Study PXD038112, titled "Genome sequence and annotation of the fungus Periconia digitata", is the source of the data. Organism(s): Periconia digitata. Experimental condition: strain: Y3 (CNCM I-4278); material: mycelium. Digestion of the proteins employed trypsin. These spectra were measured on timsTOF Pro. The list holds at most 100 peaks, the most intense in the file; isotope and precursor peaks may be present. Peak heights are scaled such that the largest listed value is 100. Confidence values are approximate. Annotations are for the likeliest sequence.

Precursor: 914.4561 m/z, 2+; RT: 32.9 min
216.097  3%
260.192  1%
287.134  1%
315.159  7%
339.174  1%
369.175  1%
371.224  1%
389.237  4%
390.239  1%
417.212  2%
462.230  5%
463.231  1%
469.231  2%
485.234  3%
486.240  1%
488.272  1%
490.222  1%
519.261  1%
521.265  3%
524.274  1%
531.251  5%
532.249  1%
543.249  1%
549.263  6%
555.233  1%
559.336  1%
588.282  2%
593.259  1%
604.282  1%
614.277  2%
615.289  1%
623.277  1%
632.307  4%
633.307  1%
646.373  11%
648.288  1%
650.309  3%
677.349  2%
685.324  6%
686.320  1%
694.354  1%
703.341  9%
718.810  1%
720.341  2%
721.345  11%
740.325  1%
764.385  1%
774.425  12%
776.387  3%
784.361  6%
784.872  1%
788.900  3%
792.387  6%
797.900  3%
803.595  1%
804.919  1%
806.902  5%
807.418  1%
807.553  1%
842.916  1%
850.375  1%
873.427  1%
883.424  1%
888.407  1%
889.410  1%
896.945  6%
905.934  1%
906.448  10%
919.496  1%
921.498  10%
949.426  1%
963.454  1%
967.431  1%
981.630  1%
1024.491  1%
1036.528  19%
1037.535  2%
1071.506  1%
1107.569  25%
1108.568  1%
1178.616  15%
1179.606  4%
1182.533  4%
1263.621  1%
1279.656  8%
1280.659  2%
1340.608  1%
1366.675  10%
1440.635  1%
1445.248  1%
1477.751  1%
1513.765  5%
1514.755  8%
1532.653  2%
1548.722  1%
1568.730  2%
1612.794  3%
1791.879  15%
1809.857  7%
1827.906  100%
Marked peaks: 260.19 (y2); 389.24 (y3); 559.34 (y5); 646.37 (y6); 774.43 (y7); 921.50 (y8); 1036.53 (y9); 1107.57 (y10); 1178.62 (y11); 1279.66 (y12); 1366.68 (y13); 1513.77 (y14); 1612.79 (y15); 806.90 (y15^2+); 216.10 (b2); 315.16 (b3); 462.23 (b4); 549.26 (b5); 650.31 (b6); 721.35 (b7); 792.39 (b8); 1182.53 (b11); 1340.61 (b13); 1568.73 (b15); 371.22 (y3-18); 797.90 (y15-18^2+); 531.25 (b5-18); 632.31 (b6-18); 703.34 (b7-18); 521.27 (a5); 764.39 (a8); 905.93 (p-17^2+); 1827.91 (p); 287.13 (int. QSA); 390.24 (y3 M+1); 463.23 (b4 M+1); 633.31 (b6-18 M+1); 1037.54 (y9 M+1); 1108.57 (y10 M+1); 1280.66 (y12 M+1)
Suggested sequence: SQVFSTAADFQSAVEIK
Probability correct: 0.99
PTMs: none
Error: -4.0 ppm
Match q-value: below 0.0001
Protein match: Iron-sulfur cluster biogenesis chaperone, mitochondrial (PDIGIT_LOCUS10318, A0A9W4UK86)
Location: 464-480
Organism: Periconia digitata
Precursor neutral mass: 1826.898 Da
Order not shown by the fragments: S1-Q2, I16-K17